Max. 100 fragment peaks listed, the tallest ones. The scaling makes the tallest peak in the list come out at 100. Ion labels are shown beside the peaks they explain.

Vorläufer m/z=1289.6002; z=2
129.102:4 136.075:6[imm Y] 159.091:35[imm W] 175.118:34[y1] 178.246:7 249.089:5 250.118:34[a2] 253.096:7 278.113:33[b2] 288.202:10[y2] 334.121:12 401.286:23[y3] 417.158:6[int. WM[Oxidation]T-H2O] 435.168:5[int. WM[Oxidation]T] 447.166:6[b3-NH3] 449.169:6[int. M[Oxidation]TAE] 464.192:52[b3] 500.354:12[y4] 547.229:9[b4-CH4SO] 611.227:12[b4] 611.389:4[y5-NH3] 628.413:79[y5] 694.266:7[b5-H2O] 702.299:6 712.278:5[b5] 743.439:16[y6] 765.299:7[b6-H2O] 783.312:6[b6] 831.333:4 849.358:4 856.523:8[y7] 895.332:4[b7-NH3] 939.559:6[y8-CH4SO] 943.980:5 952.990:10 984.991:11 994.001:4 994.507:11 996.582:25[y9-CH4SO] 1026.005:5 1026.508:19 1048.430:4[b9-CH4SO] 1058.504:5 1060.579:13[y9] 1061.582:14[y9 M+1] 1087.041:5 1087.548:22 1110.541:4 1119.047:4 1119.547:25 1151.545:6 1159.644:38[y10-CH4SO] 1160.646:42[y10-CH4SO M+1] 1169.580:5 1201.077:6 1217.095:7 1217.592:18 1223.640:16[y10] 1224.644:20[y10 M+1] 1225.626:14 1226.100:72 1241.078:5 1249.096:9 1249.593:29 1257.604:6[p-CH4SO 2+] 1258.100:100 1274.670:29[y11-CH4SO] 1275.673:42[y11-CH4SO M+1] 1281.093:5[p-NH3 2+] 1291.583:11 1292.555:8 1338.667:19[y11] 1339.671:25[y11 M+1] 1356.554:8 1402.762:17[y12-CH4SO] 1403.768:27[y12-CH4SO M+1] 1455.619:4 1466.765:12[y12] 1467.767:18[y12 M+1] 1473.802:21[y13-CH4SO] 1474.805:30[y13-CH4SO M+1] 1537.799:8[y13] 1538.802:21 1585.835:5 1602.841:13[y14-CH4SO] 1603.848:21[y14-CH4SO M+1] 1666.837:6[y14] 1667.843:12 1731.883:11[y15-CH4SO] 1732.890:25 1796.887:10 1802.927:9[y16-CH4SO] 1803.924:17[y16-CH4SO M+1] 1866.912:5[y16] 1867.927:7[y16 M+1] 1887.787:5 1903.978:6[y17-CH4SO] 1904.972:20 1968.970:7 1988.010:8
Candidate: NYWM[Oxidation]TAEEAKDYGM[Oxidation]IDQVLIR
How sure: 0.99
Not ruled out: n/a
Modified residues: oxidation on M4 and oxidation on M14
Elemental formula: C113H172N28O37S2
Calculated mass: 2577.1880 Da
Intensity explained: 61%
Cleavages seen: 18 of 20
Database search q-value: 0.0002
Organism: Prevotella intermedia
Neutral mass: 2577.186 Da

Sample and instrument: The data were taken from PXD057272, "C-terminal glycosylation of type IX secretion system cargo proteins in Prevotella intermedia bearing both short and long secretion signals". Species sampled: Prevotella intermedia ATCC 25611 = DSM 20706. Sample conditions: strain: ATCC 25611; medium: brain-heart infusion and tryptic soy broth with hemin, vitamin K and cysteine; time: 24 h growth. The peptides come from proteins digested with trypsin. Precursors were fragmented using HCD; instrument: Orbitrap Fusion Lumos.